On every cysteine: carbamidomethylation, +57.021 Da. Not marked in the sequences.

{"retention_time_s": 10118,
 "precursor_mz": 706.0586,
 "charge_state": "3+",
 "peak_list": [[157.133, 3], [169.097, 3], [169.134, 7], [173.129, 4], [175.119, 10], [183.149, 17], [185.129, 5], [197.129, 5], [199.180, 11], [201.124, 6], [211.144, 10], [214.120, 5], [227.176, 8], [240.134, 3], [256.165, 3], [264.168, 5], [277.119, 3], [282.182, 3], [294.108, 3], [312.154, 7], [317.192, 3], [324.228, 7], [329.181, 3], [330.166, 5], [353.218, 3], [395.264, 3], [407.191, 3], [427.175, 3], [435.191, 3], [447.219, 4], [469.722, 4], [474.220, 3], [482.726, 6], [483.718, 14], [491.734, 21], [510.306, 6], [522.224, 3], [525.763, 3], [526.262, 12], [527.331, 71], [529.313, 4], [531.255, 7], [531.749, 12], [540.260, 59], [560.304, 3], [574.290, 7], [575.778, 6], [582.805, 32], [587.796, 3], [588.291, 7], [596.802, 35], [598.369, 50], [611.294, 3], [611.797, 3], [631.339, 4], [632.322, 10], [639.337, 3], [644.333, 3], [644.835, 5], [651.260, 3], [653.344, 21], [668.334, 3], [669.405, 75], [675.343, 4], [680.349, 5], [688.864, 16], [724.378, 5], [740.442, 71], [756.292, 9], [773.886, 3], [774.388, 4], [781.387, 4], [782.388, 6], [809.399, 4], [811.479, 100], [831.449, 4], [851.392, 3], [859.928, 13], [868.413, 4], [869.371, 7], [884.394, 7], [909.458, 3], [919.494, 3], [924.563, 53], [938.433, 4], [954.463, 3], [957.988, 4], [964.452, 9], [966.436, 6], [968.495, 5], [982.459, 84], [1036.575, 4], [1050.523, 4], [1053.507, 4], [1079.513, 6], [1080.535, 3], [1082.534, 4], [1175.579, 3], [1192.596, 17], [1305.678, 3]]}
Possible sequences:
1. LLSGGHDSTNPLLAAAAPLAAR (almost certain)
Mods: none
Monoisotopic mass: 2115.1437 Da
Precursor mass error: +4.9 ppm
Bond coverage: 12 of 21
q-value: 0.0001
Observed mass: 2115.154 Da
Residues whose order the peaks leave open: S3-T9, P18-L19
What each peak is: y1+ (175.119); y3+ (317.192); y5+ (527.331); y5++ (264.168); y6+ (598.369); y7+ (669.405); y8+ (740.442); y9+ (811.479); y10+ (924.563); b2+ (227.176); b9+ (868.413); b10+ (982.459); b10++ (491.734); b11+ (1079.513); b11++ (540.260); b12+ (1192.596); b12++ (596.802); b13+ (1305.678); b13++ (653.344); b14++ (688.864); b15++ (724.378); y5-NH3+ (510.306); b4-H2O+ (353.218); b10-H2O+ (964.452); b10-H2O++ (482.726); b11-H2O++ (531.255); b11-NH3++ (531.749); b12-NH3+ (1175.579); b12-H2O++ (587.796); b12-NH3++ (588.291); b13-H2O++ (644.333); b13-NH3++ (644.835); a2+ (199.180); a10+ (954.463); internal LA-CO (157.133); internal AP (169.097); internal LS-CO (173.129); internal PL-CO (183.149); internal LA (185.129); internal LS (201.124); internal PL (211.144); internal AAA (214.120); internal AAP (240.134); internal LAA (256.165); internal APL (282.182); internal PLL (324.228); internal PLLA (395.264)

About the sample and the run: The sample: organism: Synechococcus; treatment: cyanophage infection. Enzymatic digestion was performed using trypsin. Instrument used: Q Exactive. Fragmentation used: HCD.